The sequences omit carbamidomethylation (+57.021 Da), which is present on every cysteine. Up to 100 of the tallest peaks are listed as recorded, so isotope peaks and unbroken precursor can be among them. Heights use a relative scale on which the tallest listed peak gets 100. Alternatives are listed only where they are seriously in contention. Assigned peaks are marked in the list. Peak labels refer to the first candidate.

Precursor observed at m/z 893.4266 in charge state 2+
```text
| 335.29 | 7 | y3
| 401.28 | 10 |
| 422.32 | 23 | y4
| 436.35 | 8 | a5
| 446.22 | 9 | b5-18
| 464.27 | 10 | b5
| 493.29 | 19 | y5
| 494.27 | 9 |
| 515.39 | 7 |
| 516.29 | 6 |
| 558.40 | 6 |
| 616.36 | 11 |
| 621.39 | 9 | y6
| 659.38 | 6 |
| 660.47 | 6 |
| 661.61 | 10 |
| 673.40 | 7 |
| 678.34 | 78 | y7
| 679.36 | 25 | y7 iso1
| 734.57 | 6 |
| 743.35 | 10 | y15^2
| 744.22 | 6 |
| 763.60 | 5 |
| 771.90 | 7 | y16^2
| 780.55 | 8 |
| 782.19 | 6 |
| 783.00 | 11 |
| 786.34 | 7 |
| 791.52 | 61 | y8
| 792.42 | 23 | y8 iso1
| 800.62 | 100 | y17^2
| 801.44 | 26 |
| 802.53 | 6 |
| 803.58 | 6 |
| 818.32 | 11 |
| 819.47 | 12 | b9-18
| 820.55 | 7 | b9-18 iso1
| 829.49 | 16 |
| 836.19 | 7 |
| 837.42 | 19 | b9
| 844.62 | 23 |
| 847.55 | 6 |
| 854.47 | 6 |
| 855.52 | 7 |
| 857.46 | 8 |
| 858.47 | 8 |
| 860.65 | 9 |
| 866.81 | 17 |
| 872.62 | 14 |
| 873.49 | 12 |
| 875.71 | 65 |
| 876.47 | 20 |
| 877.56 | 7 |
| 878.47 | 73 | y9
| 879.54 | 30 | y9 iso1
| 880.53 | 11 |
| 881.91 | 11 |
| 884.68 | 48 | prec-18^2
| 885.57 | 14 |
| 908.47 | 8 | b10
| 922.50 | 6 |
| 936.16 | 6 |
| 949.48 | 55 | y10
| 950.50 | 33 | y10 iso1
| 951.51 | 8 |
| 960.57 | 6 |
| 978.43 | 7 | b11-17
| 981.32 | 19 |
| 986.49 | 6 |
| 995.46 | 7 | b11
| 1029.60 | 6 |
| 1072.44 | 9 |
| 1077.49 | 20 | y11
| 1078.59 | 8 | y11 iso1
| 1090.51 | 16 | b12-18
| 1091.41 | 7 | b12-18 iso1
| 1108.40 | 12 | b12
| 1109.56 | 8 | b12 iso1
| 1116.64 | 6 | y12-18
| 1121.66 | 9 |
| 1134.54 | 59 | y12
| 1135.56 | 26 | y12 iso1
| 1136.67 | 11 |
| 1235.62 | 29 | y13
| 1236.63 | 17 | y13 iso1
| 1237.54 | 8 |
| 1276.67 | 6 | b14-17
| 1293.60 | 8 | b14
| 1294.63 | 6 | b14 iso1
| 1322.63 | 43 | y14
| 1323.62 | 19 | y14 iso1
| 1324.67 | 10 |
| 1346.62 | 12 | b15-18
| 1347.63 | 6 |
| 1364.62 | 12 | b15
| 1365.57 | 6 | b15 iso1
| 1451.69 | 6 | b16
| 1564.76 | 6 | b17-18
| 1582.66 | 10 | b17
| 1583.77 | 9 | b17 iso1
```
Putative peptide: SVGGYSTGQASLGQASMGK, probability 99%
Modifications: none | Formula: C73H120N22O28S | Calculated mass: 1784.8363 Da | Matched intensity: 65% | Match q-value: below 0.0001 | From protein: Uncharacterized protein (CGI_10020584, K1RGZ0) | Measured neutral mass: 1784.839 Da | Order not fixed by the main ion series: S1-V2, G18-K19

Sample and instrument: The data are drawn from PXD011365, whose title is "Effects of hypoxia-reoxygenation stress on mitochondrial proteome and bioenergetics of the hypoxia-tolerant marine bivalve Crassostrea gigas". The sample under study is from Magallana gigas. Conditions of this sample: material: gill mitochondria; extract: phosphoprotein-enriched mitochondrial proteins. The sample was digested using trypsin. Fragment tolerance: 0.5 m/z.